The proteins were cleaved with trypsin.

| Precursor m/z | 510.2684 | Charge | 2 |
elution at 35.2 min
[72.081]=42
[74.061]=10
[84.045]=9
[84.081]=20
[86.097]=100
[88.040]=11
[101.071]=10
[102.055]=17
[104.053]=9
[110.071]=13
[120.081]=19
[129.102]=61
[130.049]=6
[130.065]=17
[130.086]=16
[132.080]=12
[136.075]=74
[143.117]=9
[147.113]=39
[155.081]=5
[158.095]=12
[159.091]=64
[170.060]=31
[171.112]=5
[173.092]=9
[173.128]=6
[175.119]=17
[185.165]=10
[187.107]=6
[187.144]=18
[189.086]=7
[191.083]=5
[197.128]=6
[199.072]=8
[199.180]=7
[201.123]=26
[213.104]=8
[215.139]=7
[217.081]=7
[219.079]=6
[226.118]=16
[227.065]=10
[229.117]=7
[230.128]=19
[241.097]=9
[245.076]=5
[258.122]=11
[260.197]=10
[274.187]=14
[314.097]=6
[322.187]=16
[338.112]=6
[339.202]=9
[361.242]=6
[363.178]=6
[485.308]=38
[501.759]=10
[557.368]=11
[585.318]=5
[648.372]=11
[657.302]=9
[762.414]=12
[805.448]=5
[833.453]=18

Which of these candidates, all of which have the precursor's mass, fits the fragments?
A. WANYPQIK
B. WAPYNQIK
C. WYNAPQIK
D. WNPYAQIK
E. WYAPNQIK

Choice A (WANYPQIK).

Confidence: 99%
Peak identities:
| m/z | ion |
|---|---|
| 84.045 | imm. Q-NH3 |
| 84.081 | imm. K-NH3 |
| 86.097 | imm. L/I |
| 101.071 | imm. Q |
| 129.102 | y1-H2O |
| 130.086 | y1-NH3 |
| 136.075 | imm. Y |
| 147.113 | y1 |
| 159.091 | imm. W |
| 226.118 | int(PQ) |
| 230.128 | a2 |
| 258.122 | b2 |
| 260.197 | y2 |
| 339.202 | int(PQI) |
| 485.308 | y4 |
| 501.759 | precursor-NH3 2+ |
| 648.372 | y5 |
| 762.414 | y6 |
| 833.453 | y7 |